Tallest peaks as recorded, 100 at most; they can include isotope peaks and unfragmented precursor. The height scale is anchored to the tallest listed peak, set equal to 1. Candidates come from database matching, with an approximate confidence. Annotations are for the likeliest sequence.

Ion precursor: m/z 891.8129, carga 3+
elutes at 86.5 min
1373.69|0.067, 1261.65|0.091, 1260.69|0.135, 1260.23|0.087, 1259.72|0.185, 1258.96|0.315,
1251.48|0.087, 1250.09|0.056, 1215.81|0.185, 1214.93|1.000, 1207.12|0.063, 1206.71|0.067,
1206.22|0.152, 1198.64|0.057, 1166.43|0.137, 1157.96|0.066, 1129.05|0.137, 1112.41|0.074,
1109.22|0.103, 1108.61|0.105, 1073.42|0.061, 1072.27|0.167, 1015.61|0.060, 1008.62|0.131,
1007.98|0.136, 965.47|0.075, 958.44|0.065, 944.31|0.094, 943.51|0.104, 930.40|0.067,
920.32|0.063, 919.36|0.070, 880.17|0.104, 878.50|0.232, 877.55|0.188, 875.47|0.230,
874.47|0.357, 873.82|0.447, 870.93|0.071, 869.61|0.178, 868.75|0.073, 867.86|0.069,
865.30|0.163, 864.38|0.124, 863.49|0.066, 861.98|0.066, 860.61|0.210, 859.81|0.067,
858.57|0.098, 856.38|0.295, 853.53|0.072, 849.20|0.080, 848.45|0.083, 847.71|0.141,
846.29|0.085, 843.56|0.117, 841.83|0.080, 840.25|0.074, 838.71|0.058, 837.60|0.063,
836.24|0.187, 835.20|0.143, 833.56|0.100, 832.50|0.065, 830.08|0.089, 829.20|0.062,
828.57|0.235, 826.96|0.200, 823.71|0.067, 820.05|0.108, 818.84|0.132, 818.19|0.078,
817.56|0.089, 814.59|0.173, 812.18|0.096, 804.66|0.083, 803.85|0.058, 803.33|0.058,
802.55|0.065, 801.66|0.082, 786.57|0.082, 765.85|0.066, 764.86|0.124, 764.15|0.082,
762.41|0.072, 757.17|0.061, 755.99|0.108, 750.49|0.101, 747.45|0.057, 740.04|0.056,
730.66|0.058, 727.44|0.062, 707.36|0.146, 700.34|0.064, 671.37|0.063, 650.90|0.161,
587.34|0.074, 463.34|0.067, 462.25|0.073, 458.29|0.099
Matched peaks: 1214.93 = b17++ | 828.57 = b10++ | 878.50 = b11++ | 814.59 = b5 | 1072.27 = b14++ | 650.90 = b7++ | 1166.43 = y18++ | 1007.98 = b13++ | 1108.61 = y17++ | 943.51 = b12++ | 458.29 = b2 | 587.34 = b3 | 919.36 = y8 | 1373.69 = y12 | 700.34 = b4
Call: [TMT6plex]-IDEINK[TMT6plex]ELNQVMEQLGDAR - 99%
Mods: a TMT 6/10/11-plex tag on the N-terminus and a TMT 6/10/11-plex tag on K6
Elemental formula: C108[13C]8H195N29[15N]2O38S
Theoretical neutral mass: 2672.4209 Da
Explained intensity: 24%
Bond coverage: 12 of 18
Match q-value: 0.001
Organism: Mus musculus
Precursor neutral mass: 2672.417 Da
Residues the ladder does not order: K6-E7, L8-Q10, L15-D17, A18-R19

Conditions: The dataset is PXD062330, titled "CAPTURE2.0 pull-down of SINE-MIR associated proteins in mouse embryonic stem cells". Organism(s): Mus musculus. The sample: strain: embryonic stem cells; material: cells; extract: CAPTURE2.0 biotin pull-down (biotinylated dCas9 with MIR-targeting sgRNAs). The protease used was trypsin. Run on Orbitrap Eclipse, fragmented with CID. MS2 resolution: low (0.5 m/z tolerance).